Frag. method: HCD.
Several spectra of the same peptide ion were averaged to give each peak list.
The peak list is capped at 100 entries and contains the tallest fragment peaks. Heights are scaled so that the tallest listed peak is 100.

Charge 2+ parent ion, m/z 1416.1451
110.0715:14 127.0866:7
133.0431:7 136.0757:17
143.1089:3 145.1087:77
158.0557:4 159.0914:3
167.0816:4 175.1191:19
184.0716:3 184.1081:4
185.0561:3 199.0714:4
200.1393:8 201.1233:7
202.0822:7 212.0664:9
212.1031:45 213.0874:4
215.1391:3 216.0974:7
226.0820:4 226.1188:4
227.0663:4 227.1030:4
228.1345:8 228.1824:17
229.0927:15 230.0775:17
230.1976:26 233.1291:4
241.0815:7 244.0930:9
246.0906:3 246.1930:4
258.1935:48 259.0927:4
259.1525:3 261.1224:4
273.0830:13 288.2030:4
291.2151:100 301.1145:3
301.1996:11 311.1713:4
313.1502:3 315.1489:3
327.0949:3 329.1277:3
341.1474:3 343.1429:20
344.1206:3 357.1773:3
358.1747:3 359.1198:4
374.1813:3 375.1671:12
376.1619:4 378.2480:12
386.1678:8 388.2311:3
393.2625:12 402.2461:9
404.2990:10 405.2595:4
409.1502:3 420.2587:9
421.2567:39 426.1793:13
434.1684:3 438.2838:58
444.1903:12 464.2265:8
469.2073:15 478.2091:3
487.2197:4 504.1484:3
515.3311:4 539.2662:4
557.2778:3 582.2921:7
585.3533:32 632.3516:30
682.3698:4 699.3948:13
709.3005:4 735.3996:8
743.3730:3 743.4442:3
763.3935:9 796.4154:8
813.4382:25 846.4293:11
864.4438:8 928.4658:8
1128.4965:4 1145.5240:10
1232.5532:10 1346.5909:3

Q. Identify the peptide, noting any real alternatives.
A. [iTRAQ4plex]-LYPNMTLC[Carbamidomethyl]FSNNSGC[Carbamidomethyl]DNNFFK[iTRAQ4plex], 0.99

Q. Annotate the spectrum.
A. [(291.2151, "y1"), (438.2838, "y2"), (585.3533, "y3"), (699.3948, "y4"), (813.4382, "y5"), (928.4658, "y6"), (1145.5240, "y8"), (1232.5532, "y9"), (1346.5909, "y10"), (258.1935, "b1"), (421.2567, "b2"), (632.3516, "b4"), (763.3935, "b5"), (864.4438, "b6"), (682.3698, "y4-NH3"), (796.4154, "y5-NH3"), (1128.4965, "y8-NH3"), (846.4293, "b6-H2O"), (230.1976, "a1"), (393.2625, "a2"), (735.3996, "a5"), (184.0716, "internal-SN-H2O"), (184.1081, "internal-PN-CO"), (202.0822, "internal-SN"), (212.1031, "internal-PN"), (215.1391, "internal-TL"), (229.0927, "internal-NN"), (230.0775, "internal-DN"), (233.1291, "internal-YP-CO"), (246.0906, "internal-NM"), (261.1224, "internal-YP"), (343.1429, "internal-PNM"), (344.1206, "internal-DNN"), (375.1671, "internal-YPN"), (376.1619, "internal-NNF"), (444.1903, "internal-PNMT"), (504.1484, "internal-C[Carbamidomethyl]DNN"), (557.2778, "internal-PNMTL"), (133.0431, "immonium C(cam)"), (136.0757, "immonium Y"), (145.1087, "whole tag")]

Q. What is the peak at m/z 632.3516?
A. At m/z 632.3516: b4, corresponding to the first 4 residues (LYPN), charge 1+.